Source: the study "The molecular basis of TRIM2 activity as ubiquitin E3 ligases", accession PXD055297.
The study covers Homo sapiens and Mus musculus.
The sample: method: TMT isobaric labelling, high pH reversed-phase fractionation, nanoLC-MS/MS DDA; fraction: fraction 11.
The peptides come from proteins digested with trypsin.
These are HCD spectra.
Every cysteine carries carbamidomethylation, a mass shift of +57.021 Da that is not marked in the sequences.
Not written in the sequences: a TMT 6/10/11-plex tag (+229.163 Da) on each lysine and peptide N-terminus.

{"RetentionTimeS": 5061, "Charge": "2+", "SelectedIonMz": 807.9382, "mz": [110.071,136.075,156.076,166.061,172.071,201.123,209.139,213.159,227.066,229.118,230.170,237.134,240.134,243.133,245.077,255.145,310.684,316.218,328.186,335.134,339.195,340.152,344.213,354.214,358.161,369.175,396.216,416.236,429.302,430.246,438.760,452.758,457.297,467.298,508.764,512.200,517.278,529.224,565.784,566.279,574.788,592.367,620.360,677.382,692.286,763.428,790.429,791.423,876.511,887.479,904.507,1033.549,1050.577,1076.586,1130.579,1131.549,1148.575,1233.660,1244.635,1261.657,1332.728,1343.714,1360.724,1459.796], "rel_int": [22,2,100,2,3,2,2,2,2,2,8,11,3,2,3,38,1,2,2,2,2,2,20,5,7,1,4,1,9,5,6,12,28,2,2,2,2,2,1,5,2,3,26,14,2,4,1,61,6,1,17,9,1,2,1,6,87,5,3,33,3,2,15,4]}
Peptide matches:
1) NIYGNIEDLVVH 99%
Formula: C70[13C]4H116N17[15N]O22
Theoretical neutral mass: 1613.8616 Da
Precursor mass error: +0.1 ppm
Explained intensity: 90%
Bond coverage: 11 of 11
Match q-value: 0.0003
Precursor neutral mass: 1613.862 Da
Peptide ends: one end was not made by the enzyme
Interpreted peaks:
- 110.071: imm. H
- 136.075: imm. Y
- 156.076: y1+
- 172.071: int GN
- 201.123: int DL-CO
- 213.159: int LV
- 227.066: int ED-H2O
- 229.118: int DL
- 230.170: cleaved tag
- 237.134: y2-H2O+
- 243.133: int IE
- 245.077: int ED
- 255.145: y2+
- 316.218: a1+
- 328.186: int DLV
- 335.134: int YGN
- 340.152: int IED-H2O
- 344.213: b1+
- 354.214: y3+
- 358.161: int IED
- 429.302: a2+
- 457.297: b2+
- 467.298: y4+
- 592.367: a3+
- 620.360: b3+
- 677.382: b4+
- 763.428: a5+
- 791.423: b5+
- 876.511: a6+
- 887.479: b6-NH3+
- 904.507: b6+
- 1033.549: b7+
- 1131.549: b8-NH3+
- 1148.575: b8+
- 1233.660: a9+
- 1244.635: b9-NH3+
- 1261.657: b9+
- 1332.728: a10+
- 1343.714: b10-NH3+
- 1360.724: b10+
- 1459.796: b11+